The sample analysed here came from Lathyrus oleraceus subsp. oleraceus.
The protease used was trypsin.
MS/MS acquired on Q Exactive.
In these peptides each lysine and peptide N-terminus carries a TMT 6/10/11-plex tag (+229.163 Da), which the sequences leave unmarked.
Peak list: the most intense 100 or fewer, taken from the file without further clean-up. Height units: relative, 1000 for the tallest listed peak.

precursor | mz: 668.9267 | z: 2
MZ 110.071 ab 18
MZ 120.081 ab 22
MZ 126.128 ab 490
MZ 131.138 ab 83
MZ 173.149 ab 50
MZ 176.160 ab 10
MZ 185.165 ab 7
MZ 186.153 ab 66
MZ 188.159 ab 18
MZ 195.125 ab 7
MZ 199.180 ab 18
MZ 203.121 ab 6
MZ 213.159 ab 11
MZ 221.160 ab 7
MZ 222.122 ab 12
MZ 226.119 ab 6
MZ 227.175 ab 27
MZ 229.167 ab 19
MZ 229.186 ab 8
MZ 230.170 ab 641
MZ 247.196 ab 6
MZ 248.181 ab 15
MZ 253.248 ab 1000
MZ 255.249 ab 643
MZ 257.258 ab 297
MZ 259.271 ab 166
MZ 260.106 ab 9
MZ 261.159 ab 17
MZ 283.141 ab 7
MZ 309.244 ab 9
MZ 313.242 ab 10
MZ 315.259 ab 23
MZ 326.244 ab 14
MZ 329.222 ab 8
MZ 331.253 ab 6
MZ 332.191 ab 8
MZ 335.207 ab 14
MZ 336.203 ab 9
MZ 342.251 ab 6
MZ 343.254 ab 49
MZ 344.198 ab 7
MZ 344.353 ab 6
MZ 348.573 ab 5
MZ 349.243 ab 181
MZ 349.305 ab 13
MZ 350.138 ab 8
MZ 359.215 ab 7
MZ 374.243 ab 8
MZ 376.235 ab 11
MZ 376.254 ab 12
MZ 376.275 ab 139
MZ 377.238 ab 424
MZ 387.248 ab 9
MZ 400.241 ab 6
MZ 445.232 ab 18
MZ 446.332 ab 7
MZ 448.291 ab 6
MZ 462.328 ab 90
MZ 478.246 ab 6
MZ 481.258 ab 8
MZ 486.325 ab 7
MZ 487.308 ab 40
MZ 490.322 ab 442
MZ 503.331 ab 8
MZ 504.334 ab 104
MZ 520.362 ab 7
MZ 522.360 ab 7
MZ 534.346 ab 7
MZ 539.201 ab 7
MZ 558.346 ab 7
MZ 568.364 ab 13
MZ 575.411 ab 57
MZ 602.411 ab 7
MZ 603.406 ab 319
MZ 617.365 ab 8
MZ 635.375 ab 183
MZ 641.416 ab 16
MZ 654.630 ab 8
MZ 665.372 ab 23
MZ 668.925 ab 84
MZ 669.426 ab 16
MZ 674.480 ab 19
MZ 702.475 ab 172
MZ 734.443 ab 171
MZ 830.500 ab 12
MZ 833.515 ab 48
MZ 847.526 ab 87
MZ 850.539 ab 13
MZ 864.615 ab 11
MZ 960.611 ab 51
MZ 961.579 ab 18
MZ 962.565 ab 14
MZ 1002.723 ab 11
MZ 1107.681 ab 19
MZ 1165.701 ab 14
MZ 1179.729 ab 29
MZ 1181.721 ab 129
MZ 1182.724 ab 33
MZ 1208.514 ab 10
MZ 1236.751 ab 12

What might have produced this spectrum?
* FLIVMQK - 99%

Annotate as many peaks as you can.
whole tag 230.170; reporter ion 126.128; b2+ 490.322; b1+ 377.238; b3+ 603.406; y3+ 635.375; a1+ 349.243; b4+ 702.475; y4+ 734.443; y1+ 376.275; y2+ 504.334; a2+ 462.328; y5+ 847.526; precursor++ 668.925; reporter ion 131.138; a3+ 575.411; y6+ 960.611; b5+ 833.515; y2-NH3+ 487.308; internal LI 227.175; imm. F 120.081; a4+ 674.480; internal LI-CO 199.180; b6+ 961.579; precursor++ M+1 669.426; internal LIV 326.244; y5-NH3+ 830.500; internal IV 213.159; internal MQ 260.106; y3-H2O+ 617.365; internal IVM 344.198; y2-H2O+ 486.325; internal IV-CO 185.165; y4-NH3++ 359.215

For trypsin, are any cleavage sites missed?
No site was missed.

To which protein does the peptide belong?
40S ribosomal protein S15a-1 (KIW84_071294, A0A9D4VJ20, Pisum sativum), residues 37 to 43 (other genes whose proteins hold it: 1).

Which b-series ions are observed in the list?
b1, b2, b3, b4, b5 and b6.

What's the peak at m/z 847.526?
The ion at m/z 847.526 is y5+, corresponding to the last 5 residues (IVMQK), charge 1+.